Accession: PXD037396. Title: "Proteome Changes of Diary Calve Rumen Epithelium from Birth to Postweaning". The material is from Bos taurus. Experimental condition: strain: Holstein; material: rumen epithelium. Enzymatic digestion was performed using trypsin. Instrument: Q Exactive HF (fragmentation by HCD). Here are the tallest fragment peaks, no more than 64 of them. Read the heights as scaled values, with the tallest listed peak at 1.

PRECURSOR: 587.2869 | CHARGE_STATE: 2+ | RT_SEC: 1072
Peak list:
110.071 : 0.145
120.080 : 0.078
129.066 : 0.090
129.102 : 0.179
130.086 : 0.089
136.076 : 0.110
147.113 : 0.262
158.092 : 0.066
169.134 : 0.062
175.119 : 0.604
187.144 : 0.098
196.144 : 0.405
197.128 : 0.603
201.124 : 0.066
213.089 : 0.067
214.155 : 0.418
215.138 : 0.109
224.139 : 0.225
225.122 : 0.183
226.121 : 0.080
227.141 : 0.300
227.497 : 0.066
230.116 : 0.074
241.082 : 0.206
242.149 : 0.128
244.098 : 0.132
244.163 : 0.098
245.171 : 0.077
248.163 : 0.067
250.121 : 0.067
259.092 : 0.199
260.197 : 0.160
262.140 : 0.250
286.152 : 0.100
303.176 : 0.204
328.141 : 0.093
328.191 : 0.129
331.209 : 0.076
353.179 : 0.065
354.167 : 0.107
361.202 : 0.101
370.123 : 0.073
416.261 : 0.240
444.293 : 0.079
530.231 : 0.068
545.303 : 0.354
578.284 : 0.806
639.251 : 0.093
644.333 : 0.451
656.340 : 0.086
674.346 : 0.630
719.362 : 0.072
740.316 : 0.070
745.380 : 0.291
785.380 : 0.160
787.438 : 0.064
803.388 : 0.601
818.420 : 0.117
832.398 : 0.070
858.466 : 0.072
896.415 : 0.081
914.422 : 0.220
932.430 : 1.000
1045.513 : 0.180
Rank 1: QLEEEELQR, near certain
Precursor mass error: -6.9 ppm | Share of listed intensity explained: 54% | Bond coverage: 8 of 8 | Species: Bos taurus | Observed mass: 1172.559 Da | Order not shown by the fragments: none
Interpreted peaks: y1-NH3 158.092 | y1 175.119 | a2 214.155 | b2-H2O 224.139 | b2-NH3 225.122 | int. EE-H2O 241.082 | b2 242.149 | int. EE 259.092 | y2-NH3 286.152 | y2 303.176 | b3-H2O 353.179 | b3-NH3 354.167 | y3 416.261 | y4 545.303 | p-H2O++ 578.284 | y5-H2O 656.340 | y5 674.346 | y6-H2O 785.380 | y6 803.388 | y7-H2O 914.422 | y7 932.430 | y8 1045.513